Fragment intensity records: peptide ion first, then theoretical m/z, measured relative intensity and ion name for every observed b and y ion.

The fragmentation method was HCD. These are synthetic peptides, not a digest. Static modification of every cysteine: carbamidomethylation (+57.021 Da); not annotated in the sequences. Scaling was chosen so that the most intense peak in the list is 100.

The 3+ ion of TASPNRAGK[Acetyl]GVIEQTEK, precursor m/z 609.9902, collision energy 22
(828.439,100) y_15²⁺
(784.923,69) y_14²⁺
(173.092,25) b_2
(747.388,18) y_6
(260.124,12) b_3
(541.291,10) b_11²⁺
(903.478,8) y_8
(491.757,6) b_10²⁺
(634.304,6) y_5
(463.246,5) b_9²⁺
(863.958,5) y_16²⁺
(597.833,4) b_12²⁺
(374.198,3) y_6²⁺
(377.203,2) y_3
(452.243,2) y_8²⁺
(736.397,2) y_13²⁺
(846.457,2) y_7
(537.295,1) y_9²⁺

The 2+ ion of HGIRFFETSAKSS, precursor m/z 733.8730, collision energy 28
(637.836,100) b_11²⁺
(681.352,79) b_12²⁺
(1146.569,50) b_10
(573.788,31) b_10²⁺
(321.177,29) y_3
(538.270,21) b_9²⁺
(887.452,17) b_7
(1075.532,9) b_9
(988.500,8) b_8
(580.294,7) y_6
(392.214,6) y_4
(758.410,6) b_6
(193.082,5) y_2
(195.088,5) b_2
(1274.664,5) b_11
(464.273,4) b_4
(494.754,4) b_8²⁺
(665.344,4) y_12²⁺
(308.172,3) b_3
(479.246,3) y_5

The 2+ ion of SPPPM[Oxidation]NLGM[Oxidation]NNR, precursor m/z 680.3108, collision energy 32
(588.268,100) y_10²⁺
(1175.530,55) y_10
(185.092,45) b_2
(636.795,32) y_11²⁺
(1078.477,24) y_9
(539.742,20) y_9²⁺
(282.145,14) b_3
(607.262,11) y_5
(834.389,5) y_7
(720.346,4) y_6
(175.119,2) y_1
(403.205,2) y_3
(753.360,2) b_7
(981.424,2) y_8

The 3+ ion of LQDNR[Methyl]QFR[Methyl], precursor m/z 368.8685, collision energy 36
(374.714,100) y_5²⁺
(189.135,47) y_1
(464.262,42) y_3
(336.203,29) y_2
(432.228,25) y_6²⁺
(496.257,24) y_7²⁺
(317.693,5) y_4²⁺
(242.150,2) b_2

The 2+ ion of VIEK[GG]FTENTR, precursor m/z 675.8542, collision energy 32
(767.368,100) y_6
(1138.549,74) y_8
(620.300,40) y_5
(1009.506,39) y_7
(175.119,22) y_1
(213.160,20) b_2
(519.252,19) y_4
(505.257,14) y_7²⁺
(390.210,10) y_3
(626.320,10) y_9²⁺

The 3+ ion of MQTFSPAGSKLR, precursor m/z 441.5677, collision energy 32
(364.724,100) y_7²⁺
(728.441,97) y_7
(560.352,61) y_5
(815.473,52) y_8
(408.240,50) y_8²⁺
(631.389,42) y_6
(260.106,21) b_2
(175.119,11) y_1
(503.330,10) y_4
(962.542,10) y_9
(316.198,8) y_6²⁺
(288.203,7) y_2
(481.775,7) y_9²⁺
(532.298,6) y_10²⁺
(280.679,5) y_5²⁺
(416.298,5) y_3
(361.154,4) b_3
(595.254,3) b_5
(252.169,2) y_4²⁺
(1063.589,1) y_10

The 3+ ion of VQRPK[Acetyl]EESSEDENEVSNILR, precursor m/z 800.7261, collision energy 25
(602.362,100) y_5
(701.430,95) y_6
(850.374,65) b_14²⁺
(944.516,44) y_8
(830.473,35) y_7
(664.310,34) b_11²⁺
(728.831,30) b_12²⁺
(384.235,25) b_3
(785.853,25) b_13²⁺
(288.203,22) y_2
(175.119,21) y_1
(1083.543,19) b_9
(515.330,18) y_4
(909.479,18) b_7
(606.796,17) b_10²⁺
(1188.585,17) y_10
(1212.585,17) b_10
(542.275,9) b_9²⁺
(780.436,9) b_6
(498.759,8) b_8²⁺
(899.908,8) b_15²⁺
(1456.655,8) b_12
(651.394,7) b_5
(996.511,7) b_8
(1056.988,6) b_18²⁺
(455.243,5) b_7²⁺

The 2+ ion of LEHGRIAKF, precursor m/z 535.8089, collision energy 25
(414.746,100) y_7²⁺
(453.269,89) b_8²⁺
(691.425,19) y_6
(777.437,19) b_7
(828.484,15) y_7
(479.267,14) y_8²⁺
(294.181,12) y_2
(380.193,10) b_3
(243.134,7) b_2
(166.086,5) y_1
(706.399,5) b_6

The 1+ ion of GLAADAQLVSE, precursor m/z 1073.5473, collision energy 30
(313.187,100) b_4
(499.251,87) b_6
(428.214,77) b_5
(627.310,77) b_7
(740.394,72) b_8
(242.150,62) b_3
(839.462,25) b_9
(235.092,15) y_2
(171.113,9) b_2

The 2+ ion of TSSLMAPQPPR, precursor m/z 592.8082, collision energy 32
(594.336,100) y_5
(796.413,73) y_7
(665.373,64) y_6
(369.224,21) y_3
(996.530,20) y_9
(909.497,14) y_8
(189.087,9) b_2
(297.672,8) y_5²⁺
(276.119,7) b_3
(389.203,5) b_4
(175.119,4) y_1
(497.283,3) y_4
(333.190,2) y_6²⁺
(520.244,2) b_5
(591.281,2) b_6

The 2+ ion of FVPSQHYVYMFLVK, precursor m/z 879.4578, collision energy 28
(756.389,100) y_12²⁺
(1511.771,10) y_12
(147.113,9) y_1
(1062.569,9) y_8
(1199.628,9) y_9
(246.181,7) y_2
(1512.734,6) b_12
(247.144,4) b_2
(359.265,4) y_3
(800.438,4) y_6
(899.506,4) y_7
(1399.650,3) b_11
(600.318,2) y_9²⁺
(696.346,2) b_6
(707.863,2) y_11²⁺
(958.478,2) b_8
(1414.719,2) y_11
(637.374,1) y_5
(1121.542,1) b_9

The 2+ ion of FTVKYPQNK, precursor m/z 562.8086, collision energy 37
(486.267,100) y_4
(649.330,39) y_5
(261.156,34) y_2
(249.123,27) b_2
(777.425,20) y_6
(389.214,14) y_3
(639.350,13) b_5
(147.113,11) y_1
(876.494,11) y_7
(489.274,5) y_8²⁺
(438.751,3) y_7²⁺
(476.287,3) b_4
(977.541,3) y_8
(736.403,1) b_6

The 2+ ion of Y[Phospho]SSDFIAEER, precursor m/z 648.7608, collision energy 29
(504.241,100) y_4
(966.453,61) y_8
(617.325,59) y_5
(764.394,45) y_6
(879.421,37) y_7
(304.162,24) y_2
(331.069,23) b_2
(433.204,23) y_3
(1053.485,15) y_9
(533.128,11) b_4
(680.196,11) b_5
(175.119,10) y_1
(418.101,10) b_3
(793.280,5) b_6
(382.701,2) y_6²⁺
(864.318,2) b_7

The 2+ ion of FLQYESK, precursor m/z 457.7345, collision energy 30
(654.309,100) y_5
(767.393,58) y_6
(526.251,56) y_4
(234.145,54) y_2
(147.113,46) y_1
(261.160,35) b_2
(363.187,23) y_3
(552.282,5) b_4